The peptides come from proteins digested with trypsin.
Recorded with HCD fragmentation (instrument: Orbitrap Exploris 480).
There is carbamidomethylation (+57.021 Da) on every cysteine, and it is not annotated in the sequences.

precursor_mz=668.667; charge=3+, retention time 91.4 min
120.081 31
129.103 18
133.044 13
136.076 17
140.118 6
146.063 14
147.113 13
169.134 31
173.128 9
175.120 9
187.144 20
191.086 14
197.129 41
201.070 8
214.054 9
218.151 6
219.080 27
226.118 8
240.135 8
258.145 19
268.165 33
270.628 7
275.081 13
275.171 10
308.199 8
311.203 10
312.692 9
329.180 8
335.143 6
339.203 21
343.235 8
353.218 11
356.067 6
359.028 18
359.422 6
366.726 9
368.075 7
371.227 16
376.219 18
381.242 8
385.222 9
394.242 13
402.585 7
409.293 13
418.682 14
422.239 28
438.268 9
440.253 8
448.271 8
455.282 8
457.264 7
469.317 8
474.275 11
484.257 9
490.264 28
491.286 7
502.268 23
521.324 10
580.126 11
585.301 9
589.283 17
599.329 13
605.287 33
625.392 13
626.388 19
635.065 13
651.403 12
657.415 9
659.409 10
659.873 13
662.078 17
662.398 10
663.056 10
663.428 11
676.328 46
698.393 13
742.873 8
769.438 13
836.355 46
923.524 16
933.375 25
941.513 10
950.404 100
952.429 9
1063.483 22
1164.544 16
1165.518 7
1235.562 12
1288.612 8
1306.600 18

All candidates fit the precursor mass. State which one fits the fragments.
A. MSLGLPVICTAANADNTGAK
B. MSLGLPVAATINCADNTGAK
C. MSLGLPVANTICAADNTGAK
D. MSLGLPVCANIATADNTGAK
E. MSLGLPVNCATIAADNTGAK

Answer: B
Series b and y, matched ions: 12 for A, 20 for B, 14 for C, 12 for D and 12 for E.

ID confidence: confident
Explained peaks: 950.40 y9 | 676.33 y7 | 836.36 y8 | 197.13 int(PV) | 268.17 int(GLP) | 605.29 y6 | 169.13 int(PV-CO) | 490.26 y5 | 219.08 b2 | 933.38 y9-NH3 | 502.27 b5 | 1063.48 y10 | 339.20 int(PVAA) | 258.15 y3-NH3 | 1306.60 y13 | 129.10 y1-H2O | 376.22 y4 | 1164.54 y11 | 371.23 int(SLGL) | 191.09 a2 | 418.68 y8 2+ | 133.04 imm(C(cam)) | 147.11 y1 | 698.39 b7 | 599.33 b6 | 275.08 int(NC) | 769.44 b8 | 1235.56 y12 | 474.28 a5 | 941.51 b10 | 275.17 y3 | 484.26 b5-H2O | 329.18 int(TIN) | 742.87 y15-H2O 2+ | 440.25 int(PVAAT) | 201.07 b2-H2O | 1288.61 y13-H2O | 218.15 y2